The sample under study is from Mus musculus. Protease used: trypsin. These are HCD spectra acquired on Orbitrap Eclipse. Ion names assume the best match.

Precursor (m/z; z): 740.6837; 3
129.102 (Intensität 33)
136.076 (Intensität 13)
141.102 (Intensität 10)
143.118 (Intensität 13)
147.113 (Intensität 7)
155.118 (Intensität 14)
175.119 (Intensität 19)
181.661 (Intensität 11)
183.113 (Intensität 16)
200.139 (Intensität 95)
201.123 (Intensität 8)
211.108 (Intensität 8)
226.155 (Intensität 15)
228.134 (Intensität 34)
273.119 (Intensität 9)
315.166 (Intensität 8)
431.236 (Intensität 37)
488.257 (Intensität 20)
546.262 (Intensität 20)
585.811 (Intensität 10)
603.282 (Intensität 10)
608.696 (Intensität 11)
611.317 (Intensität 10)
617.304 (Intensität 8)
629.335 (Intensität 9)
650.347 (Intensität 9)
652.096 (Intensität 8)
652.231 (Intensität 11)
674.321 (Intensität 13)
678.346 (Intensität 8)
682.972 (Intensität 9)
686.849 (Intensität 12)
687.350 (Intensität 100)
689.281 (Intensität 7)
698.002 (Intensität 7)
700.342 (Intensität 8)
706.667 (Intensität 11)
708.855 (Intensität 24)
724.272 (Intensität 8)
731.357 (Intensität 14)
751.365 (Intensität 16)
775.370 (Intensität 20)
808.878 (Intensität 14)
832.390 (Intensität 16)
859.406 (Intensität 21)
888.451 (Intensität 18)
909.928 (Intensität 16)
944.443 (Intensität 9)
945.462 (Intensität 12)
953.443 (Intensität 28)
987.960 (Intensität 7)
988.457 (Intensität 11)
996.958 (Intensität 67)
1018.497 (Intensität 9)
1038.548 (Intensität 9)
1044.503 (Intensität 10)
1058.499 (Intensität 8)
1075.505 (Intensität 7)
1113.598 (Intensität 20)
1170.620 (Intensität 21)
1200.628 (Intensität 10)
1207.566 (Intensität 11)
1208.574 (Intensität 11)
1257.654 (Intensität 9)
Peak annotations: none
Ranking: unknown
Neutral mass: 2219.029 Da